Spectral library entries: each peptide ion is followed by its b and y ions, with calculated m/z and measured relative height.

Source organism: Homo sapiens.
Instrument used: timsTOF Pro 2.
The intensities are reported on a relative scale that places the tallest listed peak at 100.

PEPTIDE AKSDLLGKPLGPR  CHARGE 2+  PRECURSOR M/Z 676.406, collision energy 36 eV
329.193 100 y3
515.282 9 b5
539.330 11 y5
628.366 33 b6
667.425 20 y6
685.388 30 b7
724.446 20 y7
813.483 29 b8
837.531 47 y8
950.615 37 y9
1065.641 19 y10
1080.641 17 b11
1152.674 34 y11

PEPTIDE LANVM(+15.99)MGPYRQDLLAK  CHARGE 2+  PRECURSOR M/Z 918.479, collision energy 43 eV
331.234 20 y3
444.318 20 y4
559.345 100 y5
687.404 62 y6
1160.642 73 y10
1277.613 40 b11
1392.640 24 b12
1438.718 45 y12
1505.724 40 b13

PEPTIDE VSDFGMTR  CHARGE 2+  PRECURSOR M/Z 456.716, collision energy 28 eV
276.167 23 y2
302.135 9 b3
407.207 32 y3
449.203 12 b4
464.229 85 y4
611.297 100 y5
726.324 62 y6
813.356 98 y7

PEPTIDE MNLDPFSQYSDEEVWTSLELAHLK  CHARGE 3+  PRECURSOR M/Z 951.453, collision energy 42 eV
468.293 83 y4
474.202 98 b4
878.941 52 y15++
910.536 22 y8
933.413 19 b8
1024.502 100 y17++
1197.663 44 y10
1554.816 22 y13

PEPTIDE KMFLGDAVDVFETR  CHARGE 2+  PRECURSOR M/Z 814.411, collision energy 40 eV
520.295 35 b4
552.278 33 y4
651.346 100 y5
865.441 39 y7
936.479 53 y8
977.476 35 b9
1108.527 48 y10
1368.679 70 y12
1453.703 18 b13
1499.720 56 y13

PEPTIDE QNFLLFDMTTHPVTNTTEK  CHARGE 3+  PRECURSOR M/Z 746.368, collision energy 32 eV
390.177 55 b3
478.251 41 y4
503.261 76 b4
564.288 38 y10++
614.812 100 y11++
616.345 86 b5
680.332 52 y12++
693.341 34 y6
737.846 88 y13++
792.410 40 y7
811.380 78 y14++
867.922 66 y15++
889.463 64 y8
924.464 57 y16++
997.998 55 y17++
1026.521 36 y9
1055.020 71 y18++
1110.529 19 b9

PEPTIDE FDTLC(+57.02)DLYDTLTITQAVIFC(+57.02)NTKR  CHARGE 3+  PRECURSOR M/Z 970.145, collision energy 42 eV
364.150 14 b3
752.292 45 b6
825.404 70 y6
883.485 71 y15++
938.488 100 y7
940.999 14 y16++
1022.530 61 y17++
1037.556 14 y8
1108.593 78 y9
1136.586 68 y19++
1216.601 71 y20++
1236.652 61 y10
1244.514 68 b10
1273.143 95 y21++
1323.667 47 y22++
1337.699 56 y11

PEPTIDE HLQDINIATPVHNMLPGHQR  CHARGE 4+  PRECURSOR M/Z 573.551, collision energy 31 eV
303.178 50 y2
379.209 15 b3
417.727 35 b7++
440.236 7 y3
494.236 36 b4
497.258 34 y4
503.769 29 b9++
545.272 28 y9++
552.296 15 b10++
594.311 57 y5
594.806 16 y10++
607.320 7 b5
643.333 34 y11++
670.359 17 b12++
693.857 29 y12++
707.395 26 y6
721.363 100 b6
727.381 32 b13++
729.375 22 y13++
838.435 29 y7
905.484 30 b8
952.478 38 y8
1103.584 31 b10
1285.658 17 y11
1386.706 7 y12

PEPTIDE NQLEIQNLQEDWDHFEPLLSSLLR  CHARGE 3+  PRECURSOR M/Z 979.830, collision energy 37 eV
243.109 100 b2
356.193 65 b3
485.235 36 b4
688.435 15 y6
864.441 30 y14++
898.572 30 y8
928.963 30 y15++
992.992 74 y16++
1106.555 95 y18++
1125.527 31 b18++
1170.585 74 y19++
1227.127 57 y20++
1291.648 82 y21++
1348.190 14 y22++

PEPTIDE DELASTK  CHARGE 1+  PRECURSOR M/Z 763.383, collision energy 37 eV
335.193 28 y3
358.161 45 b3
406.230 60 y4
429.198 95 b4
516.230 35 b5
519.314 74 y5
617.278 56 b6
648.356 100 y6